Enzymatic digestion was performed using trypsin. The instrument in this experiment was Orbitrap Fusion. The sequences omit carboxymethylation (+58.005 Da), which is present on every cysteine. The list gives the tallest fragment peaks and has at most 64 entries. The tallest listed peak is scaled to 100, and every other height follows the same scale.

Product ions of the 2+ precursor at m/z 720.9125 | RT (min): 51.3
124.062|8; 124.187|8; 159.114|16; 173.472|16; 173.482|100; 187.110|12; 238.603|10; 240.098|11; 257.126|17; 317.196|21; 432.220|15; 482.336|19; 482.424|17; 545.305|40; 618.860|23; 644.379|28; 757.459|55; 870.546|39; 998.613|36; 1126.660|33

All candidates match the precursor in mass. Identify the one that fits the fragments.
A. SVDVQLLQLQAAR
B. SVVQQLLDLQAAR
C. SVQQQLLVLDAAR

(C)
Matched ions (b and y): 2 for A, 2 for B and 9 for C.

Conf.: very strong, 99%
Explained peaks:
mz,ion
317.196,y3
432.220,y4
545.305,y5
644.379,y6
757.459,y7
870.546,y8
998.613,y9
1126.660,y10
187.110,b2
618.860,y11-H2O^2
159.114,a2
257.126,internal-QQ